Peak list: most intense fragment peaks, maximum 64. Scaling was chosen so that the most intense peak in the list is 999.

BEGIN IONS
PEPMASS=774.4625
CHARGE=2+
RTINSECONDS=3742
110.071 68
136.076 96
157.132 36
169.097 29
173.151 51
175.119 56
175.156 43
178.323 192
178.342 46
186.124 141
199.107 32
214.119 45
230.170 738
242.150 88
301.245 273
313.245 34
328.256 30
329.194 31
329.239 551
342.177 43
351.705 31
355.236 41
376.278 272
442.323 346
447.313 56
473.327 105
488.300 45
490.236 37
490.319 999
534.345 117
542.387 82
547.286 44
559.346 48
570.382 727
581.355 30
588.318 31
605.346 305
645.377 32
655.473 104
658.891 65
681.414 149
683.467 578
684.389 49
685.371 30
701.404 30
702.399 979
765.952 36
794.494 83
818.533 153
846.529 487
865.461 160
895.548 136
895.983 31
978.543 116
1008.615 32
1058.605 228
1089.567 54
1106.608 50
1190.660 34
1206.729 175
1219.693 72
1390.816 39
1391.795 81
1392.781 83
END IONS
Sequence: (+229.16)-VLQLYPN(+0.98)NK(+229.16) (99%)
Modified residues: a TMT 6/10/11-plex tag on the N-terminus, deamidation on N7 and a TMT 6/10/11-plex tag on K9
Monoisotopic mass: 1546.9125 Da
Intensity explained: 76%
Bond coverage: 8 of 8
Source protein: Peptidyl-prolyl cis-trans isomerase FKBP4 (FKBP4, Q02790)
Precursor neutral mass: 1546.910 Da
Order taken from the database: none
Matched peaks:
490.319: y2
702.399: y4
230.170: cleaved tag
570.382: b3
683.467: b4
329.239: b1
846.529: b5
442.323: b2
605.346: y3
301.245: a1
376.278: y1
1058.605: b7
865.461: y5
818.533: a5
978.543: y6
655.473: a4
136.076: imm(Y)
242.150: int(LQ)
542.387: a3
1219.693: y8
1106.608: y7
684.389: y4-18
355.236: int(LQL)
765.952: p-17^2
351.705: y4^2
588.318: y3-17
685.371: y4-17

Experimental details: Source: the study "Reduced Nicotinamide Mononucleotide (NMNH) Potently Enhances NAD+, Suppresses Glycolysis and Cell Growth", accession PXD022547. The sample was obtained from Homo sapiens. The sample: material: cultured cells. Proteins were proteolysed with trypsin. Fragment spectra were generated by HCD and measured on Orbitrap Fusion Lumos.